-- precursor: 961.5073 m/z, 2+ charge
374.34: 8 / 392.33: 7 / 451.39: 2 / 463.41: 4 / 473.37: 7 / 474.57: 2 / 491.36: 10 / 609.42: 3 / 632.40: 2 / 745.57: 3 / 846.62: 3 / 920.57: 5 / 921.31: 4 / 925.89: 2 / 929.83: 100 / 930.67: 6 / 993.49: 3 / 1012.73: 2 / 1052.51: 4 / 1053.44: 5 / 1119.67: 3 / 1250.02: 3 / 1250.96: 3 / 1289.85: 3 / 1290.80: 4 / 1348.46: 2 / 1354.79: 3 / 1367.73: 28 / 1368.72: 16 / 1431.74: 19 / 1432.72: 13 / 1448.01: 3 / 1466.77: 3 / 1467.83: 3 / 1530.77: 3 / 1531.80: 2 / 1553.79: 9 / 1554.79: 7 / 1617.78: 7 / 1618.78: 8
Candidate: (itraq8)-SVPEEM(ox)ALLQSLER, high
Chemical formula: C75[13C]7H140N21[15N]O28S; Matched intensity: 60%; Bonds covered: 7 of 13; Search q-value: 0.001; Protein match: Leucine rich repeat containing 40 (Lrrc40, A0A8I6GL58); Protein positions: 303-316; Residues the ladder does not order: P3-E5, A7-L8, Q10-L12, E13-R14
Matched peaks: {"929.83": "y8", "1431.74": "y12", "1432.72": "y12 M+1", "491.36": "b2", "1618.78": "b12", "392.33": "b1", "473.37": "b2-H2O", "930.67": "y8 M+1", "463.41": "a2", "1290.80": "b9", "745.57": "y6", "993.49": "b6", "1530.77": "y13", "846.62": "b5", "632.40": "y5", "1531.80": "y13 M+1"}

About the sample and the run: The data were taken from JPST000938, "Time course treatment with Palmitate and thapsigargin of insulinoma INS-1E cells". Organism of origin: Rattus rattus. The peptides come from proteins digested with trypsin. Which instrument and fragmentation? LTQ Orbitrap Velos and CID. MS2 resolution: low (0.5 m/z tolerance).